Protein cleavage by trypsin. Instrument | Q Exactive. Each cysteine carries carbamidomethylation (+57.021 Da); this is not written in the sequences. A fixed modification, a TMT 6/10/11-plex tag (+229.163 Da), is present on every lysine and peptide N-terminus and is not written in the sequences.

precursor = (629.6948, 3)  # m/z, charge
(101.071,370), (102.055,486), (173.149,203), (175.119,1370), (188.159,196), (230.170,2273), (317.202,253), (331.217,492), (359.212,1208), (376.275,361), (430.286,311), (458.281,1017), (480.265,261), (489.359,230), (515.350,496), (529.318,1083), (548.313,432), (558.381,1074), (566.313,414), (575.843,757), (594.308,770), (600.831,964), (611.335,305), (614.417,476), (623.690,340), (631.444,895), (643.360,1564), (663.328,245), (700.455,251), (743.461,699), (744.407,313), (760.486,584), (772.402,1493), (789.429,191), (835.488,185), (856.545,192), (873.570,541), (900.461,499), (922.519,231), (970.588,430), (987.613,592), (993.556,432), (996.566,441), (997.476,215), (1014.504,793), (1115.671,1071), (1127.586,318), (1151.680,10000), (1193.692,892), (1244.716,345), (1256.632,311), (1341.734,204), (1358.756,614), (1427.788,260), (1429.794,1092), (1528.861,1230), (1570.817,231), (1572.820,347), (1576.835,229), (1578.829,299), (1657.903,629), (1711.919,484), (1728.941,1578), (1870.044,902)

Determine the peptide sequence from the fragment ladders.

The neutral mass is 1886.063 Da for the 3+ precursor at m/z 629.6948.

y ladder, read from the C-terminal end, beginning with water plus a proton (19.018):
y1 175.119: +156.101 = R
y3 631.444: +456.325 = a gap, perhaps K(+229.16) + V
y4 760.486: +129.042 = E
y5 873.570: +113.084 = L/I
y6 987.613: +114.043 = N
y7 1115.671: +128.058 = Q
y8 1244.716: +129.045 = E
y9 1358.756: +114.040 = N
y10 1429.794: +71.038 = A
y11 1528.861: +99.067 = V
How far from the last y ion to MH+? 358.21 = E with the terminal +229.16

The b ions, taken from the N-terminus, build up from a proton (1.007):
b1 359.212: +358.205 = E with the terminal +229.16
b2 458.281: +99.069 = V
b3 529.318: +71.037 = A
b4 643.360: +114.042 = N
b5 772.402: +129.042 = E
b6 900.461: +128.059 = Q
b7 1014.504: +114.043 = N
b8 1127.586: +113.082 = L/I
b9 1256.632: +129.046 = E
Gap from the last b ion to MH+ - H2O: 612.43 = a gap, not read here

Together the steps give EVANEQNLE<gap 456.325>R, with each open stretch written as its mass. Mass does not tell L from I, so L stands for either.

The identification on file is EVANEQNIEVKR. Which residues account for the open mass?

456.325: VK[+229.1629], 456.326 by calculation
Calculated mass 1886.063 Da; observed 1886.063 Da.

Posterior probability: 99%
Identified fragments:
- imm Q, 101.071
- imm E, 102.055
- y1, 175.119
- whole tag, 230.170
- a1, 331.217
- b1, 359.212
- a2, 430.286
- b2, 458.281
- y2-17, 515.350
- b3, 529.318
- y3-17, 614.417
- precursor-18^3, 623.690
- y3, 631.444
- b4, 643.360
- y4-17, 743.461
- a5, 744.407
- y4, 760.486
- b5, 772.402
- y5-17, 856.545
- y5, 873.570
- b6, 900.461
- y6-17, 970.588
- y6, 987.613
- b7-17, 997.476
- b7, 1014.504
- y7, 1115.671
- b8, 1127.586
- y8, 1244.716
- b9, 1256.632
- y9-17, 1341.734
- y9, 1358.756
- y10, 1429.794
- y11, 1528.861